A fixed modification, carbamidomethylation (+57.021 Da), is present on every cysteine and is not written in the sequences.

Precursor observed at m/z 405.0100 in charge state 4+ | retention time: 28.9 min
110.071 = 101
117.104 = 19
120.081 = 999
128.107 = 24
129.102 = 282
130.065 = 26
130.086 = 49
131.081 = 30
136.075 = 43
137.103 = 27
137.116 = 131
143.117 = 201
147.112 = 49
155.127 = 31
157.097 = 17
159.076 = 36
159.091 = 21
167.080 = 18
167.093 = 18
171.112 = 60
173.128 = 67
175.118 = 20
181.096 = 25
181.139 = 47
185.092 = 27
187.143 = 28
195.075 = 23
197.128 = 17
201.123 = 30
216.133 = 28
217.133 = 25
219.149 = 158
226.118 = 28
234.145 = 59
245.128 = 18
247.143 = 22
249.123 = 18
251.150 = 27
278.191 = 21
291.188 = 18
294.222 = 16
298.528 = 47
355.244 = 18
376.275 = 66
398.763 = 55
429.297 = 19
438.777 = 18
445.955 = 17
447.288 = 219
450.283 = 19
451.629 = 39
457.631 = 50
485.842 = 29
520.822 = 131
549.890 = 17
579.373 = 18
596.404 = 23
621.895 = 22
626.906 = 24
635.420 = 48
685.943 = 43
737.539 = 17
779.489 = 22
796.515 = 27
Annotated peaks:
m/z 147.112: y1
m/z 234.145: y2
m/z 429.297: y7++
m/z 485.842: y8++
m/z 549.890: y9++
m/z 635.420: y11++
m/z 685.943: y12++
m/z 457.631: y12+++
m/z 247.143: b2
m/z 129.102: y1-H2O
m/z 130.086: y1-NH3
m/z 216.133: y2-H2O
m/z 626.906: y11-NH3++
m/z 219.149: a2
m/z 131.081: int TG-CO
m/z 159.076: int TG
m/z 173.128: int VT-CO
m/z 201.123: int VT
m/z 120.081: imm F
Best hit: FVTGNKILRILKSK
Confidence: 0.99
Molecular formula: C75H133N21O18
Calculated monoisotopic mass: 1616.0137 Da
Matched intensity: 52%
Bonds covered: 7 of 13
Taxon: Homo sapiens
Observed mass: 1616.011 Da
Stretches of unproven order: F1-V2, G4-N5, L8-K12

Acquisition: Species: Homo sapiens. Primary human proximal tubular epithelial cells treated with hormones; lysates mixed with heavy SILAC spike-in standard, digested, fractionated (about 9 fractions per sample), analysed by LC-MS/MS on a Q Exactive. Recorded for this sample: material: primary proximal tubular epithelial cells; method: SILAC spike-in (heavy reference), Q Exactive. The data were collected using HCD fragmentation.